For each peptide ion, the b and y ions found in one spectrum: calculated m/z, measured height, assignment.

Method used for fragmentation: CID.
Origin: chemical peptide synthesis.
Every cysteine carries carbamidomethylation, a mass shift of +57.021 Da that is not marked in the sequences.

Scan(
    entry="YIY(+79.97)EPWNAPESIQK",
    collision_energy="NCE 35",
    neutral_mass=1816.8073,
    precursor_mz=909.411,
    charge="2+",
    masses=np.array([275.171, 277.155, 388.255, 475.287, 520.184, 536.775, 585.301, 604.330, 649.227, 649.822, 701.383, 746.280, 771.337, 772.420, 827.879, 886.463, 932.359, 1046.402, 1072.542, 1117.439, 1169.595, 1214.492, 1298.638, 1343.534, 1430.566, 1541.667, 1543.651, 1671.709]),
    heights=np.array([1, 2, 2, 8, 29, 1, 13, 3, 57, 19, 81, 5, 15, 45, 4, 30, 11, 22, 5, 42, 100, 2, 22, 4, 2, 15, 6, 4]),
    annotation=["y2", "b2", "y3", "y4", "b3", "y9^2+", "y10^2+", "y5", "b4", "y11^2+", "y6", "b5", "y12^2+", "y7", "y13^2+", "y8", "b6", "b7", "y9", "b8", "y10", "b9", "y11", "b10", "b11", "y12", "b12", "b13"]
)

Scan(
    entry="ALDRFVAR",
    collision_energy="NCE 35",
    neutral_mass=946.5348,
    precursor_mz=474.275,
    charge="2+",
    masses=np.array([175.119, 185.128, 246.156, 300.155, 324.701, 345.224, 351.700, 382.214, 387.219, 438.756, 456.257, 492.293, 603.325, 702.393, 773.430]),
    heights=np.array([27, 5, 7, 2, 100, 9, 1, 8, 8, 4, 32, 20, 4, 17, 39]),
    annotation=["y1", "b2", "y2", "b3", "y5^2+", "y3", "b6^2+", "y6^2+", "b7^2+", "y7^2+", "b4", "y4", "b5", "b6", "b7"]
)

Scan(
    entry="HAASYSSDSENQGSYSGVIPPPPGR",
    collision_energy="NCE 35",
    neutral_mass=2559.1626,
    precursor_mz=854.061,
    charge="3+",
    masses=np.array([310.679, 367.172, 426.246, 523.299, 620.352, 667.766, 711.282, 733.436, 792.813, 819.327, 827.913, 832.504, 836.330, 864.840, 889.525, 906.359, 914.374, 970.917, 972.458, 976.557, 1019.443, 1035.401, 1116.496, 1193.533, 1277.503, 1940.826]),
    heights=np.array([11, 2, 2, 4, 74, 2, 4, 9, 2, 1, 1, 6, 7, 1, 2, 4, 25, 100, 30, 3, 2, 2, 1, 1, 1, 4]),
    annotation=["y6^2+", "b4", "y4", "y5", "y6", "b13^2+", "b14^2+", "y7", "b15^2+", "b8", "y16^2+", "y8", "b16^2+", "b17^2+", "y9", "b9", "b18^2+", "b19^2+", "y19^2+", "y10", "b20^2+", "b10", "b22^2+", "b24^2+", "b12", "b19"]
)

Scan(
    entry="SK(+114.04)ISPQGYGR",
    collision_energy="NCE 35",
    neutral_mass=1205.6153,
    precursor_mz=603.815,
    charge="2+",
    masses=np.array([232.140, 330.177, 382.688, 395.204, 443.261, 452.225, 530.293, 560.299, 580.284, 677.337, 755.405, 764.369, 812.426, 877.453, 975.489, 1032.511]),
    heights=np.array([9, 25, 1, 5, 58, 14, 25, 4, 3, 59, 6, 100, 3, 82, 12, 2]),
    annotation=["y2", "b2", "y7^2+", "y3", "b3", "y4", "b4", "y9^2+", "y5", "y6", "b6", "y7", "b7", "y8", "b8", "b9"]
)

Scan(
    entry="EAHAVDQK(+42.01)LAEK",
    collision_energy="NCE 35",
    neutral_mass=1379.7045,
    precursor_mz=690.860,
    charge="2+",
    masses=np.array([276.155, 338.146, 347.193, 409.183, 460.277, 461.225, 508.251, 517.767, 590.820, 617.807, 623.278, 626.338, 630.382, 751.337, 758.441, 873.468, 921.442, 972.536, 1034.526, 1043.573, 1105.564, 1234.606]),
    heights=np.array([4, 10, 7, 11, 14, 3, 13, 2, 100, 2, 10, 17, 4, 2, 18, 39, 5, 40, 11, 39, 6, 9]),
    annotation=["y2", "b3", "y3", "b4", "y4", "b8^2+", "b5", "b9^2+", "y10^2+", "b11^2+", "b6", "y11^2+", "y5", "b7", "y6", "y7", "b8", "y8", "b9", "y9", "b10", "b11"]
)

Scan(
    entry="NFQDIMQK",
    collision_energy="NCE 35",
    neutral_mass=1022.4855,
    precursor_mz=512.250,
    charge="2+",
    masses=np.array([147.113, 262.119, 275.171, 381.694, 390.177, 406.212, 455.229, 505.204, 519.296, 618.288, 634.323, 749.329, 762.381, 877.387, 909.450]),
    heights=np.array([1, 24, 6, 3, 12, 22, 26, 4, 4, 10, 37, 6, 100, 8, 1]),
    annotation=["y1", "b2", "y2", "y6^2+", "b3", "y3", "y7^2+", "b4", "y4", "b5", "y5", "b6", "y6", "b7", "y7"]
)

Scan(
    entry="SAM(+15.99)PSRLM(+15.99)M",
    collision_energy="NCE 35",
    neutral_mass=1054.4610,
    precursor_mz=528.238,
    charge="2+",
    masses=np.array([297.094, 306.112, 375.685, 410.178, 449.203, 453.712, 484.722, 490.197, 566.279, 646.298, 653.311, 750.364, 759.382, 897.399, 906.417]),
    heights=np.array([5, 11, 1, 5, 99, 29, 2, 2, 3, 5, 2, 100, 7, 4, 2]),
    annotation=["y2", "b3", "y6^2+", "y3", "y7^2+", "b8^2+", "y8^2+", "b5", "y4", "b6", "y5", "y6", "b7", "y7", "b8"]
)

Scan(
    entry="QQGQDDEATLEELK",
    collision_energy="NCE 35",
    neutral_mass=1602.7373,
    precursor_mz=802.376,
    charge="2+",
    masses=np.array([260.197, 314.146, 389.239, 518.282, 524.264, 557.231, 581.777, 631.366, 645.807, 672.258, 674.317, 732.414, 738.347, 932.494, 1047.520, 1086.470, 1162.547, 1215.512, 1344.555, 1347.627, 1457.639, 1475.686]),
    heights=np.array([19, 2, 10, 20, 1, 3, 1, 20, 2, 2, 11, 26, 8, 14, 18, 1, 26, 2, 100, 16, 18, 3]),
    annotation=["y2", "b3", "y3", "y4", "y9^2+", "b5", "y10^2+", "y5", "y11^2+", "b6", "y12^2+", "y6", "y13^2+", "y8", "y9", "b10", "y10", "b11", "b12", "y12", "b13", "y13"]
)

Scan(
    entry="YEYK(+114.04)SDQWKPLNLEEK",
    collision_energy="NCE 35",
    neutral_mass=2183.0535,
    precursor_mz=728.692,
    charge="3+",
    masses=np.array([276.155, 293.113, 421.735, 456.177, 485.782, 578.822, 642.851, 671.807, 698.314, 700.364, 720.333, 743.880, 785.346, 842.462, 864.949, 900.373, 946.481, 954.960, 970.557, 1011.002, 1019.481, 1028.432, 1214.511]),
    heights=np.array([3, 9, 2, 2, 4, 2, 6, 3, 6, 6, 1, 14, 1, 29, 24, 4, 100, 5, 2, 5, 2, 2, 5]),
    annotation=["y2", "b2", "y7^2+", "b3", "y8^2+", "y9^2+", "y10^2+", "b9^2+", "b4", "y11^2+", "b10^2+", "y12^2+", "b5", "y7", "y13^2+", "b6", "y14^2+", "b14^2+", "y8", "y15^2+", "b15^2+", "b7", "b8"]
)